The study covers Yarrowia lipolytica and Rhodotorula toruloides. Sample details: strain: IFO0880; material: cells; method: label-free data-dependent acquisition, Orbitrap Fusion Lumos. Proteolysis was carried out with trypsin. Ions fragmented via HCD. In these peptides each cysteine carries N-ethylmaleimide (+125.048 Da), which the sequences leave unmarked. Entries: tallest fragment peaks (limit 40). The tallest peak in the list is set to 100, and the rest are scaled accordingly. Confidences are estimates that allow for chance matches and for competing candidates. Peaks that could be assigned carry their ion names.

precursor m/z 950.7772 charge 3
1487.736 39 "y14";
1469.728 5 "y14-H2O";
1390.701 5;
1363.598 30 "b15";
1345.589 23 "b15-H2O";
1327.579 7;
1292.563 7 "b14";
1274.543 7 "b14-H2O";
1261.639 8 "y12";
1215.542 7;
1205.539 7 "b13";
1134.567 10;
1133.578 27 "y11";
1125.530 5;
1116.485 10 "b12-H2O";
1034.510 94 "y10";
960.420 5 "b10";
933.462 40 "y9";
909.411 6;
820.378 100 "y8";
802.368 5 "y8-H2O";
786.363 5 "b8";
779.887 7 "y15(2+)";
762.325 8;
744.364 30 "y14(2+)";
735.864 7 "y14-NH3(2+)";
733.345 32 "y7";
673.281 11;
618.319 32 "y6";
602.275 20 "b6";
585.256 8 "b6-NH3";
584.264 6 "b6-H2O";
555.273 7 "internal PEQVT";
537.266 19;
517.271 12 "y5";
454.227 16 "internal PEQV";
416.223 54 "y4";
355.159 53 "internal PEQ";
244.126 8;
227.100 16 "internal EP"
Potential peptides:
* LASSNEPSSSSSASAPEQVTISDTTPSGR [secure, 99%]
PTMs: none; Formula: C114H188N34O51; Calculated monoisotopic mass: 2849.3163 Da; Precursor mass error: -2.3 ppm; Matched intensity: 89%; Bond coverage: 15 of 28; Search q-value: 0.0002; Protein match: 3,4-dihydroxy-2-butanone 4-phosphate synthase (FGENESH: predicted gene_9.352, A0A0K3CL10); Position in protein: 23-51; Stretches of unproven order: L1-E6, P7-S8, S11-A13, P16-E17, P26-R29